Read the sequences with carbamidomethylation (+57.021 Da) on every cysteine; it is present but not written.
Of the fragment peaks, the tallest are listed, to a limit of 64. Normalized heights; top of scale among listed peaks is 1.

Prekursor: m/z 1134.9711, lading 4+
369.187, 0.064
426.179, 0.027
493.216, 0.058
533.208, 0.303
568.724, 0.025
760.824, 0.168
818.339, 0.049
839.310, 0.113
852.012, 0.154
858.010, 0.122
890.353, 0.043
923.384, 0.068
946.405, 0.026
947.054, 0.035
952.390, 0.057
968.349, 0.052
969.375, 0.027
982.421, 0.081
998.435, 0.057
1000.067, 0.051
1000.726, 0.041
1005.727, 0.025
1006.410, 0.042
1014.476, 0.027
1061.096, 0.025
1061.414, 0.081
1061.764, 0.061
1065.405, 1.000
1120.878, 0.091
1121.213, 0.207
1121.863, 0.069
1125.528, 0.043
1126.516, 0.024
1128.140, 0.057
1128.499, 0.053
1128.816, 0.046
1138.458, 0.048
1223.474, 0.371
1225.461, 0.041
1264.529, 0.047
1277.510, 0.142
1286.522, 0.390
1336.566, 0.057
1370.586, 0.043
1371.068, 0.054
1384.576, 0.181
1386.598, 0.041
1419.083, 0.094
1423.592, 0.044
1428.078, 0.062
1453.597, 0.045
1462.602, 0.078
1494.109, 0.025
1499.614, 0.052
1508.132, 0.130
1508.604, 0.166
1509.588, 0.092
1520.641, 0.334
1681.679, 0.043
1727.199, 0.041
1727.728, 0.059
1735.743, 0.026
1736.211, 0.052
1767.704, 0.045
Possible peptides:
#1 [Acetyl]-PDFCPLQCPAHSHYELCGDSCPVSCPSLSAPEGCESACR 0.90
Modified residues: acetylation on the N-terminus; Chemical formula: C185H278N54O66S7; Mass error: +9.9 ppm; Matched intensity: 43%; Backbone bonds with an ion: 11 of 38; Protein match: IgGFc-binding protein (FCGBP, Q9Y6R7); Protein positions: 4732-4770; Organism: Homo sapiens; Observed mass: 4535.855 Da
Assignments:
y9 1065.405
y11 1223.474
y14 1520.641
y9++ 533.208
y14++ 760.824
y7 839.310
y18++ 982.421
y4 493.216
y12 1336.566
y8 968.349
y16 1767.704
y13 1423.592
y30-H2O++ 1681.679
y10++ 568.724

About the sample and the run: Organism: Homo sapiens. Experimental condition: material: colon mucosal biopsy (sigmoid colon); clinical group: healthy; treatment: formalin-fixed paraffin-embedded; time: 30 min at room temperature before stabilization; method: label-free nanoLC-MS/MS, Q Exactive Plus, positive HCD. Digested with trypsin. The method of fragmentation was HCD.